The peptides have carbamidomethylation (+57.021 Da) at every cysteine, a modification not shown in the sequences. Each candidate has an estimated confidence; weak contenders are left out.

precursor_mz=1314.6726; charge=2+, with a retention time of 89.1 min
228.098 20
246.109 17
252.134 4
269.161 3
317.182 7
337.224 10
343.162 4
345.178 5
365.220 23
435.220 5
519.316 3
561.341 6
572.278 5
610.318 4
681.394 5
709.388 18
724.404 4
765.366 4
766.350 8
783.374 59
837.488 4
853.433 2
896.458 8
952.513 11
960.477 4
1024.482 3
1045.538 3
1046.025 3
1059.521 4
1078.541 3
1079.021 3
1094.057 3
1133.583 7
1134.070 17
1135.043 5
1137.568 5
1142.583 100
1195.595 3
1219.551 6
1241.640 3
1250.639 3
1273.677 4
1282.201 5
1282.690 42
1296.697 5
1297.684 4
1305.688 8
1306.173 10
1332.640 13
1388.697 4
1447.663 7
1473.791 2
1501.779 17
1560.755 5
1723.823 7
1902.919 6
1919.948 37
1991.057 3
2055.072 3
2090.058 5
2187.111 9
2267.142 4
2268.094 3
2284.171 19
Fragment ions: 435.220 is y4, 572.278 is y5 +H, 783.374 is y7 +PN, 896.458 is y8 +I, 1059.521 is y9 +Y, 1219.551 is y10 +C, 1332.640 is y11 +L, 1447.663 is y12 +D, 1560.755 is y13 +L, 1723.823 is y14 +Y, 1919.948 is y16 +PV, 960.477 is y16++, 2090.058 is y18 +GL, 1045.538 is y18++, 2187.111 is y19 +P, 1094.057 is y19++, 2284.171 is y20 +P, 1142.583 is y20++, 246.109 is b3 +SSA, 345.178 is b4 +V, 709.388 is b8, 1296.697 is b13, 765.366 is y7-H2O, 766.350 is y7-NH3, 1902.919 is y16-NH3, 2267.142 is y20-NH3, 1133.583 is y20-H2O++, 1134.070 is y20-NH3++, 228.098 is b3-H2O, 317.182 is a4, 681.394 is a8, 252.134 is internal PPG, 365.220 is internal AVPP, 561.341 is internal PPGLPV
Peptide: SSAVPPGLPVYLDLCYIPNHSNSK (0.99)
Modified residues: only the fixed ones | Chemical formula: C118H182N30O36S | Calculated mass: 2627.3054 Da | Share of listed intensity explained: 72% | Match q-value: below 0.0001 | Protein match: Microtubule-associated protein 1B (MAP1B, P46821) | Protein's organism: Homo sapiens

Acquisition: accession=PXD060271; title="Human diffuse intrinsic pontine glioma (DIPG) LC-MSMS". Derived from Homo sapiens. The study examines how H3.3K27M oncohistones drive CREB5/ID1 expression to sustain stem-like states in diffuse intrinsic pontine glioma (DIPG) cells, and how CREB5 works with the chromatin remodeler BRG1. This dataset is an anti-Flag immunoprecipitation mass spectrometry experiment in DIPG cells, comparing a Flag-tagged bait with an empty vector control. Conditions of this sample: material: cells; extract: anti-Flag immunoprecipitation. Cleavage enzyme: trypsin. Instrument and fragmentation method: Q Exactive HF, HCD.